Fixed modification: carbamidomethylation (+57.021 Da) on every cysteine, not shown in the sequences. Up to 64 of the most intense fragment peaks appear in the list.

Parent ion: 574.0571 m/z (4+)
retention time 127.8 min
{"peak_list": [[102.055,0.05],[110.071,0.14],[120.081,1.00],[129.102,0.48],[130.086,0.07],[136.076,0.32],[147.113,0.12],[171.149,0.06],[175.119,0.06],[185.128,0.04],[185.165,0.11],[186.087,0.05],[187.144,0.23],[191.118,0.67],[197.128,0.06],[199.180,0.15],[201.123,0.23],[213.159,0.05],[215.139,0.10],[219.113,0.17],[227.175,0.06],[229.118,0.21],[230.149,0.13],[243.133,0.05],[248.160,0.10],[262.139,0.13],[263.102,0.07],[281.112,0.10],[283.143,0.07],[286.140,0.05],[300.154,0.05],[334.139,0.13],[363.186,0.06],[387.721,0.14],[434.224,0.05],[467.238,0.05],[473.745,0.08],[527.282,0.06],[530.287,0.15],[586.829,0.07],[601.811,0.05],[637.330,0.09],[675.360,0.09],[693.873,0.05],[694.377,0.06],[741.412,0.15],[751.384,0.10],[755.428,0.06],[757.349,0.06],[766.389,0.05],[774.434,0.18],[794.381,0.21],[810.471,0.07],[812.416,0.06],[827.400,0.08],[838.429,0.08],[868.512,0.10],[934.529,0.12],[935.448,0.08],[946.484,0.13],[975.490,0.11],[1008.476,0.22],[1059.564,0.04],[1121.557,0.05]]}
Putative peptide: YFRPTEVDLLLGDPTKAETK
Estimated confidence: 0.90
Molecular formula: C104H165N25O33; Monoisotopic mass: 2292.2002 Da; Explained intensity: 59%; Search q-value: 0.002; Observed mass: 2292.199 Da; Residues whose order the peaks leave open: Y1-R3, P4-E6, V7-D8, G12-D13, P14-E18
Matched peaks:
imm. F	120.081
y1-H2O	129.102
imm. Y	136.076
int(EV-CO)	201.123
b8	1008.476
b6	794.381
int(EV)	229.118
y7	774.434
y14-H2O^2	741.412
int(LL-CO)	199.180
y10^2	530.287
y7^2	387.721
y2-H2O	230.149
y9	946.484
y1	147.113
b13-H2O^2	751.384
y2	248.160
y9^2	473.745
y1-NH3	130.086
a2	283.143
y11^2	586.829
int(LL)	227.175
b12-H2O^2+i	694.377
int(PTKAE)	527.282
b12-H2O^2	693.873
a6	766.389
imm. E	102.055
int(LGD)	286.140
b9	1121.557
b3	467.238
y10	1059.564

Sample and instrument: Recorded for this sample: organism: microbial mat metagenome (Epsilon- and Gammaproteobacteria); material: filamentous microbial biofilm; setting: shallow-water marine gas vent, about 3 m depth; extract: total protein, Laemmli buffer and urea, in-gel trypsin digest; method: label-free nanoLC-MS/MS, C18, Q Exactive HF, data-dependent acquisition. Digest: trypsin.